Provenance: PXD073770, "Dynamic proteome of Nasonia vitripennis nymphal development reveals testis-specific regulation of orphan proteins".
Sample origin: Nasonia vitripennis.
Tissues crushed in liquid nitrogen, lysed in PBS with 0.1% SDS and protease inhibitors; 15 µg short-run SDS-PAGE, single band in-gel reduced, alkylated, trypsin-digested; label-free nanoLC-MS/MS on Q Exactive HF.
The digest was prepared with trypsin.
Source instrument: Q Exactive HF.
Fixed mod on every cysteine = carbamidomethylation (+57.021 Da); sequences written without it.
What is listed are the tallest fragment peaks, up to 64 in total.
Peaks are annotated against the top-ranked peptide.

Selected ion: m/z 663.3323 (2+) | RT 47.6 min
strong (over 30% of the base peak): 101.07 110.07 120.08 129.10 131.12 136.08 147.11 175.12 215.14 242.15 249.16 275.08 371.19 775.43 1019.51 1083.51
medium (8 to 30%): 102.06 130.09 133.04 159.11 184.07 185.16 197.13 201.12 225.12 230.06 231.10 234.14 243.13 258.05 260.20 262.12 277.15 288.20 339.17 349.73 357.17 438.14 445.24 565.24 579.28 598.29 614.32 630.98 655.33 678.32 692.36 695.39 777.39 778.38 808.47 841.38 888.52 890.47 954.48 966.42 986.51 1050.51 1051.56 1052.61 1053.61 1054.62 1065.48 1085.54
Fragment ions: 175.12 (y1 +R); 565.24 (y4 +M[Oxidation]NE); 678.32 (y5 +L); 841.38 (y6 +Y); 954.48 (y7 +L); 1083.51 (y8 +E); 242.15 (b2 +LQ); 371.19 (b3 +E); 614.32 (y5-CH4SO); 777.39 (y6-CH4SO); 890.47 (y7-CH4SO); 1019.51 (y8-CH4SO); 225.12 (b2-NH3); 101.07 (immonium Q); 102.06 (immonium E); 136.08 (immonium Y)
Shortlist: {"LQELYLM[Oxidation]NER at M+1": "90%", "CNYLLNNSISK": "10%"}
The fragments do not clearly separate these candidates.
Modified residues: oxidation on M7; Molecular formula: C57H93N15O19S; Backbone bonds with an ion: 6 of 9; Residues whose order the peaks leave open: L1-Q2, M7-E9